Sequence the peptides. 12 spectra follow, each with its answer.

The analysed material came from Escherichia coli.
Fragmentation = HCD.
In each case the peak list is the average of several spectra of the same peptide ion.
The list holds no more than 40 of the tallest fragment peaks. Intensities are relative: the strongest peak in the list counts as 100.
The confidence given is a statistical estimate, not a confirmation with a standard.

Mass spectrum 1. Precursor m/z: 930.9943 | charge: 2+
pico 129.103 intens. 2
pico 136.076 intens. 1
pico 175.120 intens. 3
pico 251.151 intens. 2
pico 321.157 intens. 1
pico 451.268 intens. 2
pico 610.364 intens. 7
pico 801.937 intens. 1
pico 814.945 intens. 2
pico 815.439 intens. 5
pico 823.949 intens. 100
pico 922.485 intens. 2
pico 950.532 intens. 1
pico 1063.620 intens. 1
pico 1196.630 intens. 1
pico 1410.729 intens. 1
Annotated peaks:
136.076 → Imm-Y
175.120 → y1
321.157 → y2-NH3
451.268 → y3
610.364 → y10++
814.945 → y14-H2O++
815.439 → y14-NH3++
823.949 → y14++
922.485 → precursor-NH3++
950.532 → y8
1063.620 → y9
1410.729 → b13
Putative peptide: VDPTNDRLSALVEIYR (confidence 90%)

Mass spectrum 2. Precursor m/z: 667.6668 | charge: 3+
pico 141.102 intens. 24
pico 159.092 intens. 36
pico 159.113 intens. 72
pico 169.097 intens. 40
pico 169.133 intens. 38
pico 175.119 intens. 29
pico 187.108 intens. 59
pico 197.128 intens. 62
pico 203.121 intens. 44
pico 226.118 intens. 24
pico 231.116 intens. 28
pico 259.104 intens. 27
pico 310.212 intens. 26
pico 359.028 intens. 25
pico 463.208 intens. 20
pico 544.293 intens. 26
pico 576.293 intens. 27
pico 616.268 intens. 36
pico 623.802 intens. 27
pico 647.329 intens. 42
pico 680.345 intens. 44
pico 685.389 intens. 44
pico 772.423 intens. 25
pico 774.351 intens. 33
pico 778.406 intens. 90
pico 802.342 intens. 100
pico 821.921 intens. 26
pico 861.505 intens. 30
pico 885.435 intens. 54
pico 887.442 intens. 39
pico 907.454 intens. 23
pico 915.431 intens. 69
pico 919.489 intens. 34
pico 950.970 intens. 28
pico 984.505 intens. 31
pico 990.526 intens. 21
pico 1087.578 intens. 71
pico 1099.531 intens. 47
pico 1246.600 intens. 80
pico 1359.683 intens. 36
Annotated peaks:
159.113 → a2
169.097 → b2-H2O
169.133 → int. PV-CO
175.119 → y1
187.108 → b2
197.128 → int. PV
226.118 → b3-H2O
310.212 → int. PVI
463.208 → y3
576.293 → y4
623.802 → y10++
647.329 → y5
680.345 → y11++
778.406 → y13++
821.921 → y14++
885.435 → y7
984.505 → y8
1099.531 → y9
1246.600 → y10
1359.683 → y11
Putative peptide: VSGN[+0.9840]SPVIFDVTHALQC[+57.0215]R (confidence 99%)

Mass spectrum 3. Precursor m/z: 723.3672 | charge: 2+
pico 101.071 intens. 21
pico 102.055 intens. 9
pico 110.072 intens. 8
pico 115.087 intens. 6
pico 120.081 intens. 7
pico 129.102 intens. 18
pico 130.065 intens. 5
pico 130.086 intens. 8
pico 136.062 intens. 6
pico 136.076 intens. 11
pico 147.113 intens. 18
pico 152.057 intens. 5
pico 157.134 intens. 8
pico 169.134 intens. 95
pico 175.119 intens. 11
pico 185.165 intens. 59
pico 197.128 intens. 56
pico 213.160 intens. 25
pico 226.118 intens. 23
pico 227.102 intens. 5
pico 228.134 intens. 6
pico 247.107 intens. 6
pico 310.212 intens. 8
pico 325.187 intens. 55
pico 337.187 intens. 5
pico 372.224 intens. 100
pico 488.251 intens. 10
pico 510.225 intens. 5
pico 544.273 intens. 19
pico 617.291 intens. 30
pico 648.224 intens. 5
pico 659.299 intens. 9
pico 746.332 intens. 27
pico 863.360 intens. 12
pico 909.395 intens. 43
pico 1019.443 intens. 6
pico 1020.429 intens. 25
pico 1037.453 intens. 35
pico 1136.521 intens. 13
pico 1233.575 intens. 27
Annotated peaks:
101.071 → Imm-Q
129.102 → y1-H2O
130.086 → y1-NH3
136.076 → Imm-Y
147.113 → y1
169.134 → int. PV-CO
185.165 → a2
197.128 → int. PV
213.160 → b2
226.118 → int. PQ
228.134 → int. VQ
310.212 → b3
325.187 → int. PVQ
372.224 → y3
488.251 → int. PVQY
510.225 → y9-H2O++
544.273 → y5
617.291 → y11++
659.299 → y6
746.332 → y7
909.395 → y8
1019.443 → y9-H2O
1020.429 → y9-NH3
1037.453 → y9
1136.521 → y10
1233.575 → y11
Putative peptide: VLPVQYSDGDPQK (confidence 99%)

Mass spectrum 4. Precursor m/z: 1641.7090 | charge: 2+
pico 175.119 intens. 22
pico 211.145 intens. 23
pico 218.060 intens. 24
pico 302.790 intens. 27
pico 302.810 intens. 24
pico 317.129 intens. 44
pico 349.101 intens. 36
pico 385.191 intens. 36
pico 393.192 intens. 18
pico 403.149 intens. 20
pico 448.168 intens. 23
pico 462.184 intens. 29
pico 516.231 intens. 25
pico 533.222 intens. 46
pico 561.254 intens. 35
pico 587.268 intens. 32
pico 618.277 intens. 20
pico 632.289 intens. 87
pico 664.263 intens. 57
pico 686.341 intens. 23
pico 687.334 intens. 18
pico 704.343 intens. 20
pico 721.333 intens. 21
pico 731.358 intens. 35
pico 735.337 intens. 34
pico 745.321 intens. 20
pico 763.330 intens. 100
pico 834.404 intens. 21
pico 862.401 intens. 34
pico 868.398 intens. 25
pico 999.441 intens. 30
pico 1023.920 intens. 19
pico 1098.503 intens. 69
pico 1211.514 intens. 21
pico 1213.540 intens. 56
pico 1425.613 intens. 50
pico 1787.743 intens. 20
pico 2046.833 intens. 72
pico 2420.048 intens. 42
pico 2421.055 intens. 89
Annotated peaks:
175.119 → y1
211.145 → int. PL
218.060 → int. GC[+57.0215]
317.129 → b3
349.101 → int. GC[+57.0215]M
393.192 → y3
448.168 → b4
462.184 → int. GC[+57.0215]ML
561.254 → b5
632.289 → b6
721.333 → y6
735.337 → a7
745.321 → b7-H2O
763.330 → b7
834.404 → a8
862.401 → b8
868.398 → y7
999.441 → y8
1098.503 → y9
1213.540 → y10
1425.613 → y12
2421.055 → y20
Putative peptide: VGC[+57.0215]MLAMVPLYPYSC[+57.0215]N[+0.9840]PDDVMFAQESMR (confidence 99%)

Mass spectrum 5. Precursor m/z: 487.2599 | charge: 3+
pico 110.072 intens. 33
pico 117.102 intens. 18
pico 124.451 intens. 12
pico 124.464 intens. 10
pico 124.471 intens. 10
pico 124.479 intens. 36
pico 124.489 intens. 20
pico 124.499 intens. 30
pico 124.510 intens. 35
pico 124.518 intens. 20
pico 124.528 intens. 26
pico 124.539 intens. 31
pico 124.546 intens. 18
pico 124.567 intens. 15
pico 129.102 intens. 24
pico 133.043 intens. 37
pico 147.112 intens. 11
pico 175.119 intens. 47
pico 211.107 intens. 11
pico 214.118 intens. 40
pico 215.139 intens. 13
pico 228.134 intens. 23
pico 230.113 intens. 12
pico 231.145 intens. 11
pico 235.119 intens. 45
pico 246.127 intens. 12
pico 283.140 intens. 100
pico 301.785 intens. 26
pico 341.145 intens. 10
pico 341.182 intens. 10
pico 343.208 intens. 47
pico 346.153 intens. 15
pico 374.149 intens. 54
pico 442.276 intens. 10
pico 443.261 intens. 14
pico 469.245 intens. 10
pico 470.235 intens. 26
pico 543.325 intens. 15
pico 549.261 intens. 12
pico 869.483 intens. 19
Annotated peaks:
110.072 → Imm-H
175.119 → y1
211.107 → b2-NH3
228.134 → b2
230.113 → int. GAT
343.208 → y3
442.276 → y4
543.325 → y5
869.483 → y9
Putative peptide: VQPHEPGATTVPAR (confidence 90%)

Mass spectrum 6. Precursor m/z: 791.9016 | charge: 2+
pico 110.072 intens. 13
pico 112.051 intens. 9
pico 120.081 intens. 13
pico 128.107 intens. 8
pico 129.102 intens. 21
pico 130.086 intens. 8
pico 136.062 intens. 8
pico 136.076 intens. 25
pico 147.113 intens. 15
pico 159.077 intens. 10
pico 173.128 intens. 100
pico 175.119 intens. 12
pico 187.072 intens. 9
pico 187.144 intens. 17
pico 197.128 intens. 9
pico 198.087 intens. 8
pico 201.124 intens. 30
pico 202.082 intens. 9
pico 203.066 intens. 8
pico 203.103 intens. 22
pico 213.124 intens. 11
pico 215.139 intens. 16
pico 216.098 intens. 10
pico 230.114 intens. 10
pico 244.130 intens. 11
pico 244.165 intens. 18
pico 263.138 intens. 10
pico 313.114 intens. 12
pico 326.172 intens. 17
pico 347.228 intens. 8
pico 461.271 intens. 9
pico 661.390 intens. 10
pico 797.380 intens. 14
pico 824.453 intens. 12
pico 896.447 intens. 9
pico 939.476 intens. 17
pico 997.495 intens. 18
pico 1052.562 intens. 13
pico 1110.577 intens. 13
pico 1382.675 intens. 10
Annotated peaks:
129.102 → y1-H2O
130.086 → y1-NH3
136.076 → Imm-Y
147.113 → y1
173.128 → a2
198.087 → int. SQ-H2O
201.124 → b2
202.082 → int. NS
203.066 → int. N[+0.9840]S
216.098 → int. SQ
347.228 → y3
461.271 → y4
661.390 → y6
824.453 → y7
939.476 → y8
1052.562 → y9
1382.675 → y12
Putative peptide: TVN[+0.9840]SQLDYSLNSLK (confidence 99%)

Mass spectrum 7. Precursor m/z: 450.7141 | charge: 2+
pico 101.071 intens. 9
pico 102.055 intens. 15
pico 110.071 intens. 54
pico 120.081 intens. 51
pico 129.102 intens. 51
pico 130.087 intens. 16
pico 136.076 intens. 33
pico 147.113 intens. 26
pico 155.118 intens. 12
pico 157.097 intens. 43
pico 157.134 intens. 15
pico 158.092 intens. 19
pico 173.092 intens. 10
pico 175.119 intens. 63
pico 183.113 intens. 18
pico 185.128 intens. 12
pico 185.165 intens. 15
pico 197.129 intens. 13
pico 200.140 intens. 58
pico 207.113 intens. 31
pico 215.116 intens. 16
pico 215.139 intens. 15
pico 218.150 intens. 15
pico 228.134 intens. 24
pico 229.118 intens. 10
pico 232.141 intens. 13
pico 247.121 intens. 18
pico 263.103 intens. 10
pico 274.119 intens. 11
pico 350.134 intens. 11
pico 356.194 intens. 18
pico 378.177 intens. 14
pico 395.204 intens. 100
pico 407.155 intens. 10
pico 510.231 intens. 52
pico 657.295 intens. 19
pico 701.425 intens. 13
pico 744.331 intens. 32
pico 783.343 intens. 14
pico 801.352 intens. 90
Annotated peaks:
120.081 → Imm-F
129.102 → a2
136.076 → Imm-Y
157.097 → b2
158.092 → y1-NH3
175.119 → y1
215.116 → y2-NH3
232.141 → y2
263.103 → int. FD
350.134 → int. SFD
378.177 → y3-NH3
395.204 → y3
407.155 → int. GSFD
510.231 → y4
657.295 → y5
744.331 → y6
783.343 → y7-H2O
801.352 → y7
Putative peptide: VGSFDYGR (confidence 99%)

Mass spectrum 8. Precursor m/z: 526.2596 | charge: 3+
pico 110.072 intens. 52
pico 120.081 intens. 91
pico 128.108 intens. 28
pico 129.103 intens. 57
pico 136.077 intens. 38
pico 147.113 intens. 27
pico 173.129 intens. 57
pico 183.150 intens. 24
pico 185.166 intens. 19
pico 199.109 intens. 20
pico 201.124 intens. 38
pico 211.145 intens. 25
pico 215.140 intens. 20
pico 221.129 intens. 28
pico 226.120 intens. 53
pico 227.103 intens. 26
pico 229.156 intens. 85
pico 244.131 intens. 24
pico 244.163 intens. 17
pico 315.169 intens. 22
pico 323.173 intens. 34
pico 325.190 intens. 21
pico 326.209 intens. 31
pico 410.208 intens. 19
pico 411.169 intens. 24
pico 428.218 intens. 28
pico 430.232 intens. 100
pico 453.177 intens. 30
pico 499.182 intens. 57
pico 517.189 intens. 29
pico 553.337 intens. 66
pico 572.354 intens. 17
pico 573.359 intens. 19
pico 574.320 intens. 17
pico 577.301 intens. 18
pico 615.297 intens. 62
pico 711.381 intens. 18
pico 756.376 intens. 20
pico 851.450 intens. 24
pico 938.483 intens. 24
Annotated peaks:
110.072 → Imm-H
120.081 → Imm-F
129.103 → y1-H2O
136.077 → Imm-Y
147.113 → y1
173.129 → a2
201.124 → b2
428.218 → int. AENL
574.320 → y5
615.297 → y10++
711.381 → y6
Putative peptide: VTFPEEYHAENLK (confidence 90%)

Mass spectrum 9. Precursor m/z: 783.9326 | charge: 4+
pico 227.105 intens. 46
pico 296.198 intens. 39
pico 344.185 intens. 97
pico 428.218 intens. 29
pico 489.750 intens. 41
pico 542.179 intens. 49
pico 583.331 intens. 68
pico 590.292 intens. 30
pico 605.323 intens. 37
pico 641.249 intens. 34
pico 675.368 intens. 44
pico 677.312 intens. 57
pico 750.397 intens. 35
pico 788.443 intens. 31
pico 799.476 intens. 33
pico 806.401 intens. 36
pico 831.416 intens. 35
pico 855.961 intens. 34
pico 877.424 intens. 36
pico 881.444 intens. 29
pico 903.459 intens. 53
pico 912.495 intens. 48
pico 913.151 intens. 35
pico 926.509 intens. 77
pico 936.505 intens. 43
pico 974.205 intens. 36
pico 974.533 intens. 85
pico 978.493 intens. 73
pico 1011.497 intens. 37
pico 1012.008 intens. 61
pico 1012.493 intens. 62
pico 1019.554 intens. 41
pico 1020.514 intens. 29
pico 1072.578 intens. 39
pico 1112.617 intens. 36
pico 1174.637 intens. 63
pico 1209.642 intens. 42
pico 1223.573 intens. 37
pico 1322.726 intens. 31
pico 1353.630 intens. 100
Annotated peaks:
344.185 → int. TIE
590.292 → y6
605.323 → y11++
903.459 → y17-H2O++
912.495 → y17++
926.509 → y9-H2O
936.505 → y27+++
974.205 → y28+++
974.533 → y28+++ iso1
1019.554 → y19++
1072.578 → y10
1209.642 → y11
1322.726 → y12
Putative peptide: VLLADEVGLGKTIEAGMILHQQLLSGAAER (confidence 90%)

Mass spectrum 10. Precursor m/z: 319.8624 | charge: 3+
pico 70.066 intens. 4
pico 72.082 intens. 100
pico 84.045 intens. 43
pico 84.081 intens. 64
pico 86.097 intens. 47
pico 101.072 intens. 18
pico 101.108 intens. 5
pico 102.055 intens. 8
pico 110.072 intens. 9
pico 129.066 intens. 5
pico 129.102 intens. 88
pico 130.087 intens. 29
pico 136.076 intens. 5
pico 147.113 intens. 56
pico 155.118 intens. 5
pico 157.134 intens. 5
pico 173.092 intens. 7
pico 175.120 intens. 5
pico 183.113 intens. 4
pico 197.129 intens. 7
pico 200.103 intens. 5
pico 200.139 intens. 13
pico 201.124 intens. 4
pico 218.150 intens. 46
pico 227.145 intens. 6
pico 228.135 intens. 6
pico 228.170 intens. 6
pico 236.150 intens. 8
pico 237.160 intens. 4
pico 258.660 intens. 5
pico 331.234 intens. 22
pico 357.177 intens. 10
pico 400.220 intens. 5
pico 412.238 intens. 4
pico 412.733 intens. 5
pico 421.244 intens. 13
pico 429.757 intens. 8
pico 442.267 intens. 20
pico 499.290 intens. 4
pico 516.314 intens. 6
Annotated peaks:
72.082 → Imm-V
84.045 → Imm-E-H2O
84.081 → Imm-K-NH3
86.097 → Imm-L/I
101.072 → Imm-Q
101.108 → Imm-K
102.055 → Imm-E
129.102 → y1-H2O
130.087 → y1-NH3
147.113 → y1
200.103 → int. AQ
200.139 → y2-H2O
201.124 → y2-NH3
218.150 → y2
228.170 → b2
331.234 → y3
400.220 → int. KAEA
421.244 → y8-NH3++
429.757 → y8++
442.267 → y4-NH3
499.290 → b5
Putative peptide: VKAEAQIAK (confidence 99%)

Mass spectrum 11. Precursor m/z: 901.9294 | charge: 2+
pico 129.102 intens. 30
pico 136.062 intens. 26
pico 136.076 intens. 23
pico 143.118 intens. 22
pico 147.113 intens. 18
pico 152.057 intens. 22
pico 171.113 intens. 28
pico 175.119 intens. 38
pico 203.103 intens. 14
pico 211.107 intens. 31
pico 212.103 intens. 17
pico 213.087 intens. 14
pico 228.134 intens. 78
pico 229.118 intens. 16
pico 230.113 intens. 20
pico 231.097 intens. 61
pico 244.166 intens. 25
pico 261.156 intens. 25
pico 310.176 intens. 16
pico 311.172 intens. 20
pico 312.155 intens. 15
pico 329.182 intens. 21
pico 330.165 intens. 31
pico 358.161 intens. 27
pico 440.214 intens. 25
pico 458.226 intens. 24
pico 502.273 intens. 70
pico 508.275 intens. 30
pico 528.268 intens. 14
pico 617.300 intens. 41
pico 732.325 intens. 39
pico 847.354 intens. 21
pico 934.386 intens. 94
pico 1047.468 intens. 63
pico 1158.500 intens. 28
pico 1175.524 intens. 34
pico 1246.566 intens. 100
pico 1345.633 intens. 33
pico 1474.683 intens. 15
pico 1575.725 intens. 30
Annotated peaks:
143.118 → int. VA-CO
171.113 → int. VA
175.119 → y1
203.103 → int. TE-CO
211.107 → b2-NH3
212.103 → int. QT-H2O
213.087 → int. TE-H2O
228.134 → b2
229.118 → int. EV
230.113 → int. QT
231.097 → int. TE
311.172 → b3-H2O
312.155 → b3-NH3
329.182 → b3
330.165 → int. TEV
440.214 → b4-H2O
458.226 → b4
502.273 → y4
617.300 → y5
732.325 → y6
847.354 → y7
934.386 → y8
1047.468 → y9
1158.500 → y10-NH3
1175.524 → y10
1246.566 → y11
1345.633 → y12
1474.683 → y13
1575.725 → y14
Putative peptide: VQTEVAQLSDDDQQAR (confidence 99%)

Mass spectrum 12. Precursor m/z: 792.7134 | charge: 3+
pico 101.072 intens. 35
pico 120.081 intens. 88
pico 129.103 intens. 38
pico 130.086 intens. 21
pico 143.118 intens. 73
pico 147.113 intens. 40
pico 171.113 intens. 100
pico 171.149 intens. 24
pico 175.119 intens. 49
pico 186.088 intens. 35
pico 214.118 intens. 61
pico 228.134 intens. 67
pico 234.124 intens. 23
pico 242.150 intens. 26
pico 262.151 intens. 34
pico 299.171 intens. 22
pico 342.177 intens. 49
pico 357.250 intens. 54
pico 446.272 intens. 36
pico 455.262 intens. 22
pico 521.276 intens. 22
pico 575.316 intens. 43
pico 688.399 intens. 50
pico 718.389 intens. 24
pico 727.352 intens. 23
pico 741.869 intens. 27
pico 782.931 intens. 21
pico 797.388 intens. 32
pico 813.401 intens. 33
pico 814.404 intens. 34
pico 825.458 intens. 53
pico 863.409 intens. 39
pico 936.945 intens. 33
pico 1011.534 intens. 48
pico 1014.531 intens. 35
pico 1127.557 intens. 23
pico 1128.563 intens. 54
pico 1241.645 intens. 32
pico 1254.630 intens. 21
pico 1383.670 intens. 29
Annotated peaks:
101.072 → Imm-Q
120.081 → Imm-F
143.118 → a2
171.113 → b2
175.119 → y1
228.134 → int. QV
242.150 → b3
262.151 → y2
446.272 → y4
575.316 → y5
688.399 → y6
741.869 → y12++
797.388 → y13-NH3++
825.458 → y7
863.409 → y14++
936.945 → y15++
1011.534 → y8
1254.630 → y10
1383.670 → y11
Putative peptide: VAAN[+0.9840]FFDQVENEWHLEAISR (confidence 99%)